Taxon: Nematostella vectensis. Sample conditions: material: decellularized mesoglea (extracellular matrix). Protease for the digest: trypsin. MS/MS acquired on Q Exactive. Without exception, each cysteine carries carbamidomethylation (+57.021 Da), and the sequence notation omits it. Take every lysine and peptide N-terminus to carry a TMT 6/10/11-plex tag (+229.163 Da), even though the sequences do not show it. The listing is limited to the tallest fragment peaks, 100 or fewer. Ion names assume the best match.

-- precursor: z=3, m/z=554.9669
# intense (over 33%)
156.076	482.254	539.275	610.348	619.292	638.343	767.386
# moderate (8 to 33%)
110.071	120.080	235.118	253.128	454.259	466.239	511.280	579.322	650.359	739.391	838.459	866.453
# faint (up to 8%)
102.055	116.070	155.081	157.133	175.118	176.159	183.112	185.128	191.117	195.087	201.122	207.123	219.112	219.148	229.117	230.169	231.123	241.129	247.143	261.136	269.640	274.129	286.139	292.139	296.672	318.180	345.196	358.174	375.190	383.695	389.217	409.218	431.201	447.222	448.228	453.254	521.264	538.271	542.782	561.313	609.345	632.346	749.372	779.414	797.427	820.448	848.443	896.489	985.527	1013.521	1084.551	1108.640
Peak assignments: y1+ = 156.08 | y2+ = 253.13 | y4+ = 409.22 | y5+ = 466.24 | y6+ = 579.32 | y7+ = 650.36 | y8+ = 797.43 | y9+ = 896.49 | b1+ = 345.20 | b2+ = 482.25 | b3+ = 539.28 | b4+ = 638.34 | b5+ = 767.39 | b6+ = 866.45 | b7+ = 1013.52 | b8+ = 1084.55 | b8++ = 542.78 | y2-H2O+ = 235.12 | y3-H2O+ = 292.14 | b3-H2O+ = 521.26 | b3-H2O++ = 261.14 | b5-H2O+ = 749.37 | b5-H2O++ = 375.19 | b6-H2O+ = 848.44 | a2+ = 454.26 | a3+ = 511.28 | a4+ = 610.35 | a5+ = 739.39 | a6+ = 838.46 | a7+ = 985.53 | int. GP = 155.08 | int. AI-CO = 157.13 | int. AI = 185.13 | int. FA-CO = 191.12 | int. HG = 195.09 | int. VE-CO = 201.12 | int. FA = 219.11 | int. VF-CO = 219.15 | int. VE = 229.12 | int. VF = 247.14 | int. GVE = 286.14 | int. VFA = 318.18 | int. FAIG = 389.22 | int. EVFA = 447.22 | immonium E = 102.06 | immonium H = 110.07 | immonium F = 120.08 | whole tag = 230.17
Top candidate: DHGVEVFAIGVGPH (confidence 99%)
Chemical formula: C73[13C]4H116N19[15N]O21
Calculated mass: 1661.8728 Da
Precursor mass error: +3.6 ppm
Explained intensity: 89%
Cleavages seen: 12 of 13
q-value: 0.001
Protein: VWFA domain-containing protein (NEMVEDRAFT_v1g105672, A7S5V0)
Location: 131-144
Organism: Nematostella vectensis
Specificity: one end was not made by the enzyme
Order taken from the database: V11-G12